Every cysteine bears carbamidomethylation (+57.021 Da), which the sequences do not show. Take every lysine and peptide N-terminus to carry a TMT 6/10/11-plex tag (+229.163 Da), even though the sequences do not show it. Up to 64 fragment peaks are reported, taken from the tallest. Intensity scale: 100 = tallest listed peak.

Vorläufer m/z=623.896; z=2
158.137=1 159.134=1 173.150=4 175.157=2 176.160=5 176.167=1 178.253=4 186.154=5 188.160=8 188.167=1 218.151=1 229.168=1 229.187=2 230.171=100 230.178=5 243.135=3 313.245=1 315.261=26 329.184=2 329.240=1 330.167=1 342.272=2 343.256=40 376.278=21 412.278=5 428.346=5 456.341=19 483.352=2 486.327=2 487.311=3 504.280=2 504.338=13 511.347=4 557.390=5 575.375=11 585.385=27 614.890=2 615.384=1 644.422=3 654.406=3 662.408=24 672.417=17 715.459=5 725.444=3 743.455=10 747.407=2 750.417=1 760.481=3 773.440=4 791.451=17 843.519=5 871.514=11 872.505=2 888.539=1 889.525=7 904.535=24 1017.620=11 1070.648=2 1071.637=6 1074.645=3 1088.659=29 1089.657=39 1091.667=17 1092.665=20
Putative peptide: LLESAQK, very high
Modifications: only the fixed ones; Chemical formula: C50[13C]8H101N11[15N]2O16; Calculated monoisotopic mass: 1245.7698 Da; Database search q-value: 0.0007; Neutral mass: 1245.777 Da
Matched peaks: 230.171 (whole tag); 343.256 (b1); 585.385 (b3); 315.261 (a1); 904.535 (y6); 662.408 (y4); 376.278 (y1); 456.341 (b2); 672.417 (b4); 791.451 (y5); 504.338 (y2); 575.375 (y3); 871.514 (b6); 743.455 (b5); 428.346 (a2); 557.390 (a3); 843.519 (a6); 715.459 (a5); 773.440 (y5-18); 487.311 (y2-17); 725.444 (b5-18); 243.135 (int. LE); 654.406 (b4-18); 644.422 (a4); 614.890 (prec-18^2); 486.327 (y2-18); 615.384 (prec-17^2); 330.167 (int. LES)

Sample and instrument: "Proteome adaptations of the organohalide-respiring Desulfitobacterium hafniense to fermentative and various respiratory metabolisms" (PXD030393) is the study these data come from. organism=Desulfitobacterium hafniense DCB-2. Digestion of the proteins employed trypsin. MS/MS on Orbitrap Fusion Lumos, fragmentation by HCD.